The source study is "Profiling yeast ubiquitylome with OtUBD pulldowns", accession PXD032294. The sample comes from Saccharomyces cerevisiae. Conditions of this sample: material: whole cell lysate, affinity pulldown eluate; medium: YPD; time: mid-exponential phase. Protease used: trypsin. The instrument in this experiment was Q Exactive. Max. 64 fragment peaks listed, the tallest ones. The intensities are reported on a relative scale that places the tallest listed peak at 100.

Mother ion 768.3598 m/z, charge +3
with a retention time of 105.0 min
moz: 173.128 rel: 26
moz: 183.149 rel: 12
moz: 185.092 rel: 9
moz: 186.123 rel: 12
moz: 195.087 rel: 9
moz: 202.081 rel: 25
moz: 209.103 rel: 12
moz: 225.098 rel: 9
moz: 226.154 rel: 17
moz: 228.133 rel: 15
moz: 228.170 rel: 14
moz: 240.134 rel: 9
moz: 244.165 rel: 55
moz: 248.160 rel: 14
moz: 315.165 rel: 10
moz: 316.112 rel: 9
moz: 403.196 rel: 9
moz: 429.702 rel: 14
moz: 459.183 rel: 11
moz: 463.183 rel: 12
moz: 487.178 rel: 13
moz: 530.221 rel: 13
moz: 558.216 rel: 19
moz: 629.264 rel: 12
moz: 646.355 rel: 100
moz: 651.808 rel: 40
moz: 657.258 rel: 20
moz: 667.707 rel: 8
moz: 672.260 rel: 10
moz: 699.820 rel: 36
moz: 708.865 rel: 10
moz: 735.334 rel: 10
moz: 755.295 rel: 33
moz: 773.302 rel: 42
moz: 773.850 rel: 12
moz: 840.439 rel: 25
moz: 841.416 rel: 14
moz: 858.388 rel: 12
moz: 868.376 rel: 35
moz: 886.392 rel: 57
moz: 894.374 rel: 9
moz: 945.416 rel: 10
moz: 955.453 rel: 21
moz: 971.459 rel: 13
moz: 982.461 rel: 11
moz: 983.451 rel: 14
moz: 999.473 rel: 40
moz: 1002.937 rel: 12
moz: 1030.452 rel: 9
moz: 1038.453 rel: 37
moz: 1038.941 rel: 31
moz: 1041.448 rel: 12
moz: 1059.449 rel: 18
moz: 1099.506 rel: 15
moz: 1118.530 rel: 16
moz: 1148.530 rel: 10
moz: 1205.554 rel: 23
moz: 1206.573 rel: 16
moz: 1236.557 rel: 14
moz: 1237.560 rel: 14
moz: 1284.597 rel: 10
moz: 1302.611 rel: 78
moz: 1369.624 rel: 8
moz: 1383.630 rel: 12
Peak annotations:
- 841.42: y6
- 1099.51: y8 +EE
- 1236.56: y9 +H
- 1383.63: y10 +F
- 773.85: y11^2 +Y
- 945.42: y14^2 +EVD
- 1002.94: y15^2 +D
- 1038.45: y16^2 +A
- 735.33: y17^3 +K
- 228.17: b2 +VK
- 858.39: b14-H2O^2
- 1237.56: y9+i
Peptide candidates:
1. VKADEVDYFHEEDRFFEK 90%
Modifications: none | Elemental formula: C105H147N25O34 | Precursor mass error: +1.5 ppm | Explained intensity: 14% | Cleavages seen: 9 of 17
Looks chimeric with: LC[Methylthio]SHANTLLPSYDGHPASFPK/3 at m/z 767.70, with y2 244.17, b4 487.18, b5 558.22, y6 646.36, b6 672.26, b7 773.30, y8 840.44, b8 886.39, b9 999.47, y10 1118.53, y11 1205.55, y12 1302.61